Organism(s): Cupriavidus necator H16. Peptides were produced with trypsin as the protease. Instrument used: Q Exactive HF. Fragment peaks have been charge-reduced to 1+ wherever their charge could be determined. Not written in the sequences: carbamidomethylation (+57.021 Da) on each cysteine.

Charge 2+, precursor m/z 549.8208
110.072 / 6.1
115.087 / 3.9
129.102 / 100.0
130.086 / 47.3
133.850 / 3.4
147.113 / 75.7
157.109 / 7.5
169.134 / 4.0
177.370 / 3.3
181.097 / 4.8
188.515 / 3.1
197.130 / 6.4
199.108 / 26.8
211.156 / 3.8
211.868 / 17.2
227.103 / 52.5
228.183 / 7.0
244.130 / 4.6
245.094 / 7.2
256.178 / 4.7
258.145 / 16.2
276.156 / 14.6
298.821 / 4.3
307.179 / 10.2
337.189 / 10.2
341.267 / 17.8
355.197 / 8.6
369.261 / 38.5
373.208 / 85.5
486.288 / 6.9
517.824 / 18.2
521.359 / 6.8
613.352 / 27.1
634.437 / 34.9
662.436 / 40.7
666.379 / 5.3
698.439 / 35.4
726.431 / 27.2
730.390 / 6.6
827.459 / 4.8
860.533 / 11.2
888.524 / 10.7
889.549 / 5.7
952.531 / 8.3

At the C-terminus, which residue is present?
That is lysine (K).

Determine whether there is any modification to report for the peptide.
Yes, the peptide has oxidation on M5.

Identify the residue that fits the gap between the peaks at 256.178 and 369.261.
The gap comes to 113.083. The residue that fits is leucine or isoleucine (L/I), residue mass 113.084.

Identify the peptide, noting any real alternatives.
RVIPM[+15.9949]LPEK - almost certain, 99%

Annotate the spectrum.
129.10 is y1-H2O; 130.09 is y1-NH3; 147.11 is y1; 199.11 is internal PE-CO; 227.10 is internal PE; 228.18 is a2; 245.09 is internal PM[+15.9949]; 256.18 is b2; 258.15 is y2-H2O; 276.16 is y2; 307.18 is b5 2+; 341.27 is a3; 355.20 is y3-H2O; 369.26 is b3; 373.21 is y3; 486.29 is y4; 517.82 is parent-CH4SO 2+; 613.35 is b5; 662.44 is b6-CH4SO; 666.38 is y6-CH4SO; 698.44 is a6; 726.43 is b6; 952.53 is b8

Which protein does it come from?
Ribonuclease R (vacB, Q0K976), residues 362 to 370 (not unique: other genes encoding it, 1).

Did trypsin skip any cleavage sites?
Number missed: 1, directly after R1.

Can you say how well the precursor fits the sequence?
The theoretical m/z is 549.8206, which gives an error of +0.3 ppm.

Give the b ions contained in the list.
b2, b3, b5, b6 and b8.